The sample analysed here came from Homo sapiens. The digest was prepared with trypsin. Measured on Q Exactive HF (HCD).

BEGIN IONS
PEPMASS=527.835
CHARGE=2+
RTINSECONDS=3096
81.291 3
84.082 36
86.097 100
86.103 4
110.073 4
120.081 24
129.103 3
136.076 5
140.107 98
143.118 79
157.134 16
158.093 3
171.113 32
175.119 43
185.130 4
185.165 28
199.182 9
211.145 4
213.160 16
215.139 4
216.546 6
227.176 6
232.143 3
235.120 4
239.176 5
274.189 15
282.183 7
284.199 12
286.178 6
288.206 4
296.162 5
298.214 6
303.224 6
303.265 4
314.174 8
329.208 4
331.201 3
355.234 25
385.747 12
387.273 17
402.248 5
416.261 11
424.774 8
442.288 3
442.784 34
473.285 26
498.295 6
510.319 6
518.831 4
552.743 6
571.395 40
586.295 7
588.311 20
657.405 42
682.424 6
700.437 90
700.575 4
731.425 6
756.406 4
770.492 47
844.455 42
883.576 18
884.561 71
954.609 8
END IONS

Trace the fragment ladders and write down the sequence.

With a charge of 2+, the precursor at m/z 527.835 amounts to 1053.655 Da as a neutral molecule.

The y ladder begins at 19.018 (water plus a proton) and is read from the C-terminus:
y1 175.119: +156.101 = R
y2 274.189: +99.070 = V
y3 387.273: +113.084 = L/I
y 571.395: +184.122 = tentatively A + L/I, order unknown
y 700.437: +129.042 = E
y 884.561: +184.124 = tentatively A + L/I, order unknown
Last y ion to whole peptide (MH+): 170.10 = tentatively A + V, or G + L/I, order unknown

b ions: N-terminus first, starting mass one proton (1.007):
b2 171.113: +170.106 = tentatively A + V, or G + L/I, order unknown
b 355.234: +184.121 = tentatively A + L/I, order unknown

Together the steps give (170.106 Da)(184.121 Da)E(184.122 Da)LVR, with each open stretch written as its mass. I and L are not distinguished.

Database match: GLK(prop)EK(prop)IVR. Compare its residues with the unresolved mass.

The gap of 170.106 is GL, calculated 170.106.
The gap of 184.121 is K(prop), calculated 184.121.
The gap of 184.122 is K(prop), calculated 184.121.
Whole peptide: calculated 1053.655 Da, measured 1053.655.

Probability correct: 90%
Ions assigned:
  86.097 Imm-L/I
  143.118 a2
  158.093 y1-NH3
  171.113 b2
  175.119 y1
  185.165 IV-CO internal
  213.160 IV internal
  274.189 y2
  286.178 K(prop)E-CO internal
  296.162 K(prop)E-H2O internal
  298.214 LK(prop) internal
  314.174 K(prop)E internal
  355.234 b3
  387.273 y3
  442.784 y6++
  498.295 K(prop)EK(prop) internal
  518.831 prec-H2O++
  571.395 y4
  682.424 y5-H2O
  700.437 y5
  884.561 y6